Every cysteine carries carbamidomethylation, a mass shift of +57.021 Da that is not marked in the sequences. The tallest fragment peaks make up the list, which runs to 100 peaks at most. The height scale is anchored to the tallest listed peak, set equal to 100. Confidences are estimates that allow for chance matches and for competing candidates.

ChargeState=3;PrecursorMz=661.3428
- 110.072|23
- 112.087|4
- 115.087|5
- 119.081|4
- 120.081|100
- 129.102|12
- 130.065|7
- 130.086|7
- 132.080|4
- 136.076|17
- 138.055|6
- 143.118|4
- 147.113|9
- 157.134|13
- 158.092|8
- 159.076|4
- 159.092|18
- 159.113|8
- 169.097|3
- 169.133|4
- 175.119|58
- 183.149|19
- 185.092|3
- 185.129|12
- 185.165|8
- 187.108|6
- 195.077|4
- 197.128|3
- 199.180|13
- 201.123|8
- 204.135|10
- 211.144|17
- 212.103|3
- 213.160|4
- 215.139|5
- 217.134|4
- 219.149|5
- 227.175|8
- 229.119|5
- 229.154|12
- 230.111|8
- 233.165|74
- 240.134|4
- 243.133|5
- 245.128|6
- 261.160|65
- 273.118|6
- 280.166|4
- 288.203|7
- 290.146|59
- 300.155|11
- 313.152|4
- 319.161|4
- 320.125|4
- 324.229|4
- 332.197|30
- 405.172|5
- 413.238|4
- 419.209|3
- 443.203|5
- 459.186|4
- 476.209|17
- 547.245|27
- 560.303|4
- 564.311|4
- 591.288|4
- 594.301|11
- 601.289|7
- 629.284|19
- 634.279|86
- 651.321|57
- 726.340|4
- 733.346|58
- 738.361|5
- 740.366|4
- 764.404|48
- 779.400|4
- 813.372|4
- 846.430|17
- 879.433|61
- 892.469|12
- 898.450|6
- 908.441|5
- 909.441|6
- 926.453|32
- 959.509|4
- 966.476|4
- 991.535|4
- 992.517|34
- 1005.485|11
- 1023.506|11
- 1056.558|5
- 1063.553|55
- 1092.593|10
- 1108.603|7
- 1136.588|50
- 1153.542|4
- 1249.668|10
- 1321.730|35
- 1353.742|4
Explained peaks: 110.072: imm. H, 112.087: imm. R-NH3, 120.081: imm. F, 158.092: y1-NH3+, 159.076: internal AS, 159.092: imm. W, 159.113: internal VS-CO, 169.097: internal VS-H2O, 175.119: y1+, 183.149: internal LP-CO, 185.092: internal PS, 185.165: internal IV-CO, 187.108: internal VS, 199.180: internal LI-CO, 201.123: internal SL, 211.144: internal LP, 213.160: internal IV, 227.175: internal LI, 273.118: y2-NH3+, 290.146: y2+, 324.229: internal LPL, 405.172: y3+, 443.203: internal ASFH, 459.186: y4-NH3+, 476.209: y4+, 547.245: y5+, 601.289: a5+, 629.284: b5+, 634.279: y6+, 726.340: b6+, 733.346: y7+, 813.372: b7+, 846.430: y8+, 898.450: a8+, 908.441: b8-H2O+, 909.441: b8-H2O+ iso1, 926.453: b8+, 959.509: y9+, 1005.485: b9-H2O+, 1023.506: b9+, 1056.558: y10+, 1136.588: b10+, 1249.668: b11+, 1353.742: y13+
Shortlist:
  WASFHPSLPLIVSAADDR: 99%
Chemical formula: C91H136N24O26 | Theoretical neutral mass: 1981.0058 Da | Precursor mass error: +0.4 ppm | Explained intensity: 51% | Bond coverage: 13 of 17 | Residues the ladder does not order: W1-H5

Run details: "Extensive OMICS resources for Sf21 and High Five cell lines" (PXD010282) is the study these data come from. Organisms in this study: Spodoptera frugiperda and Trichoplusia ni. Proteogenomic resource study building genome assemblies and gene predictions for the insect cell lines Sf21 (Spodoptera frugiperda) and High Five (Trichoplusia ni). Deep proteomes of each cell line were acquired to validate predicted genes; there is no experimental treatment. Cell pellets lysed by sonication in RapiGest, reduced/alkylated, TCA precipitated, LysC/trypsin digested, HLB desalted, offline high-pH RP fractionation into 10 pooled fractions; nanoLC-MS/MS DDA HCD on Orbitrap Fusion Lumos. Sample conditions: strain: Sf21; material: cells; extract: tryptic peptides, high pH reversed-phase prefractionated; method: MaxQuant Andromeda peak list, HCD FTMS. Digestion: trypsin. Fragment m/z values are singly charged equivalents where a charge could be assigned, and as recorded otherwise.